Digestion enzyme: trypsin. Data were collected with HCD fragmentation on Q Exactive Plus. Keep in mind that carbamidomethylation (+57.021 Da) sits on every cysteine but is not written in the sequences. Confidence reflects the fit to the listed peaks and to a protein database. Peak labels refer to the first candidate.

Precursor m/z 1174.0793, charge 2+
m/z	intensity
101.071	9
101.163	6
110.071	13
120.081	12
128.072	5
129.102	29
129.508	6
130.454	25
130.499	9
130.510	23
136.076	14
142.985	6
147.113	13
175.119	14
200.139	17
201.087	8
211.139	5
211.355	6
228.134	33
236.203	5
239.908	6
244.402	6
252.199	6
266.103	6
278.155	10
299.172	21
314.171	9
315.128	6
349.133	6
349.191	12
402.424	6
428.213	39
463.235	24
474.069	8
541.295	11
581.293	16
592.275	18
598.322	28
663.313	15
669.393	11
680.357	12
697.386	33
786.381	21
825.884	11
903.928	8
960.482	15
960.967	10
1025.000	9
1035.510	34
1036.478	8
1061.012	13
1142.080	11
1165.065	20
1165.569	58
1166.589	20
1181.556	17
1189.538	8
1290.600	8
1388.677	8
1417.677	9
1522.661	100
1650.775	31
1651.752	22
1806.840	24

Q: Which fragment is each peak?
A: 120.081 (immonium F), 129.102 (y1-H2O), 147.113 (y1), 200.139 (a2), 201.087 (int AE), 228.134 (b2), 278.155 (y2), 299.172 (b3), 314.171 (int LAE), 315.128 (int AEN), 349.191 (y3), 428.213 (b4), 463.235 (y4), 541.295 (b5), 581.293 (b6-NH3), 592.275 (y5), 598.322 (b6), 663.313 (y6), 669.393 (a7), 680.357 (b7-NH3), 697.386 (b7), 786.381 (b14++), 825.884 (y14++), 903.928 (y16++), 960.482 (y17++), 1025.000 (y18++), 1035.510 (b19++), 1165.065 (precursor-H2O++), 1165.569 (precursor-NH3++), 1166.589 (b11), 1181.556 (y10), 1522.661 (y13), 1650.775 (y14), 1806.840 (y16)

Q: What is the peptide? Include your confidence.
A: NLAELGVKPEDFEELAENAMK
Certainty: 0.99

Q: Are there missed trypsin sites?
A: There are none.